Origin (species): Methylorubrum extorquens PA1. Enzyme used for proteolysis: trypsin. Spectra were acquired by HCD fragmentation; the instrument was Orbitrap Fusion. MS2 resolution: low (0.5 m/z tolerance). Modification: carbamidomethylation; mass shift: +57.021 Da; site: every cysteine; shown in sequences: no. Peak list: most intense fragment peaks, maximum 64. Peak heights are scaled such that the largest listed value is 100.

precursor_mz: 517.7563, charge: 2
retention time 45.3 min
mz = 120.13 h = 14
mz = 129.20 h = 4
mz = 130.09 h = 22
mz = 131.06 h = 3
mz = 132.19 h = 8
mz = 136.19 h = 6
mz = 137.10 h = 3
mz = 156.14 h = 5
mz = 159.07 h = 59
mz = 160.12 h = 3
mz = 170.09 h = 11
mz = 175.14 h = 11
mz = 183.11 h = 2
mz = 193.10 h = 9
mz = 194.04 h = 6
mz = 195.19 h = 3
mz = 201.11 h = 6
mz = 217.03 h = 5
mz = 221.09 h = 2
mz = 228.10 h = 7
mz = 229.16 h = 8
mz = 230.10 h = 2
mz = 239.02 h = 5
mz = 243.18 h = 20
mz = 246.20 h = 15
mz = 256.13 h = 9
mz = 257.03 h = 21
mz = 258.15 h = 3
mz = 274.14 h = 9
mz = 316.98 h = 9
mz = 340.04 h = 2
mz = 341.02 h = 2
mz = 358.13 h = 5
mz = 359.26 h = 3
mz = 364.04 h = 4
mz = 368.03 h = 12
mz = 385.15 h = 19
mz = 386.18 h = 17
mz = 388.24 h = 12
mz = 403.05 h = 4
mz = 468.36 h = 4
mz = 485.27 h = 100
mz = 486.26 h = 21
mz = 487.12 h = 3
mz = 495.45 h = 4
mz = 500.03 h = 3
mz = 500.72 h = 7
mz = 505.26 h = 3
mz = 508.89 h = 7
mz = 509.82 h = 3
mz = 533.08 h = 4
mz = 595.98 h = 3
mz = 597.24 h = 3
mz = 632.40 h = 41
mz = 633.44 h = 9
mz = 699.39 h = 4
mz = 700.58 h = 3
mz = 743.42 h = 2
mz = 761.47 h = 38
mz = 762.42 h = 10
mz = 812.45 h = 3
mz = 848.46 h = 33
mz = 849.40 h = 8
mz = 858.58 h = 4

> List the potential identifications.
WSEFPAAAR
Est. probability: 99%

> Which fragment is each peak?
imm F: 120.13
y1: 175.14
y2-NH3: 229.16
y5 2+: 243.18
y2: 246.20
b2-H2O: 256.13
b2: 274.14
y6 2+: 316.98
b3-H2O: 385.15
y4: 388.24
y5-NH3: 468.36
y5: 485.27
y5 iso1: 486.26
y6: 632.40
y6 iso1: 633.44
y7-H2O: 743.42
y7: 761.47
y7 iso1: 762.42
y8: 848.46
y8 iso1: 849.40

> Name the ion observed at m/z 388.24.
The peak at m/z 388.24 belongs to y4, i.e. the last 4 residues (AAAR), charge 1+.

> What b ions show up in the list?
b2.